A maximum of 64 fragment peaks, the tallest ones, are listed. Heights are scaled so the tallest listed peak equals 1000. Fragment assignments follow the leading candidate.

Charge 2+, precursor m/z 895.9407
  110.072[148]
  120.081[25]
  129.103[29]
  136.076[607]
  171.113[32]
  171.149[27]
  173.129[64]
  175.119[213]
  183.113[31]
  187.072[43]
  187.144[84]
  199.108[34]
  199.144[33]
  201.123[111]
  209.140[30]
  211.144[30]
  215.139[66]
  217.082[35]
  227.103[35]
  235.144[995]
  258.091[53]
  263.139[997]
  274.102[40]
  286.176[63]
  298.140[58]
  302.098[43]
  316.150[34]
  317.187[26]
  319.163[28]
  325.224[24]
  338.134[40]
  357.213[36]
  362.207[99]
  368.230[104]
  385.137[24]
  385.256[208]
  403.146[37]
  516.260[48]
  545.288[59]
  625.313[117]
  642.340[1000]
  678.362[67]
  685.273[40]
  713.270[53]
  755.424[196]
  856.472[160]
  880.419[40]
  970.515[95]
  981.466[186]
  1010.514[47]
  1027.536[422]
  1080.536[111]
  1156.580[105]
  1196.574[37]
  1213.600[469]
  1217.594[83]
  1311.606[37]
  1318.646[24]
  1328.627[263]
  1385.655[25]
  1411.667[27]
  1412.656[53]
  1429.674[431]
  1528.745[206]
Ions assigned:
mz,ion
175.12,y1
385.26,y3
545.29,y4
642.34,y5
755.42,y6
856.47,y7
970.52,y8
1027.54,y9
1156.58,y10
1213.60,y11
1328.63,y12
1429.67,y13
1528.75,y14
263.14,b2
362.21,b3
368.23,y3-17
625.31,y5-17
1010.51,y9-17
1196.57,y11-17
1311.61,y12-17
1411.67,y13-18
1412.66,y13-17
235.14,a2
171.15,internal-VV-28
173.13,internal-VT-28
183.11,internal-VT-18
187.07,internal-GE
187.14,internal-TL-28
199.14,internal-VV
201.12,internal-VT
211.14,internal-LP
215.14,internal-TL
217.08,internal-TD
258.09,internal-PC[Carbamidomethyl]
274.10,internal-TDG
298.14,internal-VTD-18
302.10,internal-DGE
316.15,internal-VTD
403.15,internal-TDGE
136.08,Y immonium
Candidates, best first:
  YVVTDGEGNTLPC[Carbamidomethyl]PLR: 99%
Chemical formula: C77H123N21O26S | Monoisotopic mass: 1789.8669 Da | Error: -0.0 ppm | Intensity explained: 86% | Bond coverage: 13 of 15 | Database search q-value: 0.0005 | Measured neutral mass: 1789.867 Da | Residues whose order the peaks leave open: Y1-V2, P14-L15

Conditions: Species listed for the study: Spodoptera frugiperda and Trichoplusia ni. Digested with trypsin. Multiply charged fragments may be listed at their singly charged m/z, since the data were charge-deconvoluted.